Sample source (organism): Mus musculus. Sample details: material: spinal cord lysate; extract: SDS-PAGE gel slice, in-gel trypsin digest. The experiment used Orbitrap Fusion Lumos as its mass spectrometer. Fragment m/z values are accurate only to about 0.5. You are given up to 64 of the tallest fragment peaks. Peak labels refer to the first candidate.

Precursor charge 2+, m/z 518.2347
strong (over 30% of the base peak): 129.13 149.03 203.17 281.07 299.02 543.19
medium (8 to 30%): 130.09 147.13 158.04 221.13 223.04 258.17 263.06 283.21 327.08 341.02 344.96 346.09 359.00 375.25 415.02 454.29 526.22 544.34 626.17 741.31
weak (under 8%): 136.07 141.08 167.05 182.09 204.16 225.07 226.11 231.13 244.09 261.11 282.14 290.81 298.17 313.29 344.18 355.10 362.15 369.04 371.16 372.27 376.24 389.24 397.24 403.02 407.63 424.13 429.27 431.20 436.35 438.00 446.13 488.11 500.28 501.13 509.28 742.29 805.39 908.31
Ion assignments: 147.13 (y(1)+ +K) | 261.11 (y(2)+ +N) | 375.25 (y(3)+ +N) | 446.13 (y(4)+ +A) | 543.19 (y(5)+ +P) | 805.39 (y(7)+ +DM[Oxidation]) | 231.13 (b(2)+ +MV) | 129.13 (y(1)-H2O+) | 244.09 (y(2)-NH3+) | 429.27 (y(4)-NH3+) | 526.22 (y(5)-NH3+) | 203.17 (a(2)+) | 544.34 (y(5)+ isotope)
Likeliest peptide: MVDM[Oxidation]PANNK - high
Chemical formula: C41H70N12O15S2
Cleavages seen: 6 of 8
Source protein: Methyltransferase-like 26 (Mettl26, Q9DCS2)
Location: 189-197
Taxon: Mus musculus